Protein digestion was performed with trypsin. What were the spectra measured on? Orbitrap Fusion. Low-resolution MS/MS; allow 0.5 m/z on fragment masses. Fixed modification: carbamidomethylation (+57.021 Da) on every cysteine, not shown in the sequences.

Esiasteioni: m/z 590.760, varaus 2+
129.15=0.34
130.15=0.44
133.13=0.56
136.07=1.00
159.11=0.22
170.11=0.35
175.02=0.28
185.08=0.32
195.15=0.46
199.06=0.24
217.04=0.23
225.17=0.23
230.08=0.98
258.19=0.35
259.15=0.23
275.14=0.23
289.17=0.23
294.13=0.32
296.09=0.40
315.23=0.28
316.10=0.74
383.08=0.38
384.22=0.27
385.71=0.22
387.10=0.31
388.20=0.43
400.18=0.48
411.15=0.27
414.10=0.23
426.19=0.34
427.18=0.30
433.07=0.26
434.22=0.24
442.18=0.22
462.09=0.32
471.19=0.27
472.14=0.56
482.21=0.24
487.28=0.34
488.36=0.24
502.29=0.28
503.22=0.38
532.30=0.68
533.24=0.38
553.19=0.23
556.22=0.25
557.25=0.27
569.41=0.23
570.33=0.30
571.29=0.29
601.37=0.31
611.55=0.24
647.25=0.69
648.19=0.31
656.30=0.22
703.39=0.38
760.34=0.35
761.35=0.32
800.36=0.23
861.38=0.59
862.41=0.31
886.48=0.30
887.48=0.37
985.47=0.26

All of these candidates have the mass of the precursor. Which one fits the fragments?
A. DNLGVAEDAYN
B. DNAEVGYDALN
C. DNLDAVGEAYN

A
Matching the b and y ions to the spectrum gives 7 for A, 2 for B and 4 for C.

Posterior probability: 99%
Fragment annotation: 133.13 -> y1, 296.09 -> y2, 482.21 -> y4, 230.08 -> b2, 400.18 -> b4, 570.33 -> b6, 383.08 -> b4-NH3, 553.19 -> b6-NH3, 315.23 -> a3, 136.07 -> Imm-Y